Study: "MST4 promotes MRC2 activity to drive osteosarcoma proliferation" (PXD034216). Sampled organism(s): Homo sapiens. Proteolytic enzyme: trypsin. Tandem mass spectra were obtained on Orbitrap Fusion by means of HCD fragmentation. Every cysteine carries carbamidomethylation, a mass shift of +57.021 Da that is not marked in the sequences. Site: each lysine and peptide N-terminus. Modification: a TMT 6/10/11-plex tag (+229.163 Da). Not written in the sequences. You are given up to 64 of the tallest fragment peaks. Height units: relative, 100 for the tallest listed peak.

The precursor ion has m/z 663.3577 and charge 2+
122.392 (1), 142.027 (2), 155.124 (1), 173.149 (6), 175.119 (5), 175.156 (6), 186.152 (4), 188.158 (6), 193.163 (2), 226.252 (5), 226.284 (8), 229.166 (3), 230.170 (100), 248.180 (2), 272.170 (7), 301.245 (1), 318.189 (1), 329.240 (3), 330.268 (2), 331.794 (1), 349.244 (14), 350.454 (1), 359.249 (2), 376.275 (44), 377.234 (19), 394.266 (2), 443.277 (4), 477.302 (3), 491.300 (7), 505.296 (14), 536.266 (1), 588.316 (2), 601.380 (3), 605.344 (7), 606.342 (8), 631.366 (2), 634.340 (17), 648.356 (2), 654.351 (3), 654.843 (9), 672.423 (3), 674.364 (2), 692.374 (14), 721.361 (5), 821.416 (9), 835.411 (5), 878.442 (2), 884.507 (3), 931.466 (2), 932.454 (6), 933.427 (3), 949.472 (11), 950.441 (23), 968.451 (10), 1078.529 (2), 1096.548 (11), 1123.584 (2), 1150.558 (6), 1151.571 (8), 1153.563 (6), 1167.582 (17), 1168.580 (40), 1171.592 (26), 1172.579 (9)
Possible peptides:
1. FQESNDK 0.99
Modifications: only the fixed ones
Molecular formula: C52[13C]8H94N12[15N]2O19
Precursor mass error: -1.5 ppm
Matched intensity: 59%
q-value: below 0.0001
Residues whose order the peaks leave open: none
Assigned peaks: 230.170 is tag ion, 349.244 is a1, 359.249 is y1-NH3, 376.275 is y1, 377.234 is b1, 477.302 is a2, 491.300 is y2, 505.296 is b2, 588.316 is y3-NH3, 605.344 is y3, 606.342 is a3, 634.340 is b3, 654.351 is p-H2O²⁺, 654.843 is p-NH3²⁺, 674.364 is y4-H2O, 692.374 is y4, 721.361 is b4, 821.416 is y5, 835.411 is b5, 931.466 is y6-H2O, 932.454 is y6-NH3, 933.427 is b6-NH3, 949.472 is y6, 950.441 is b6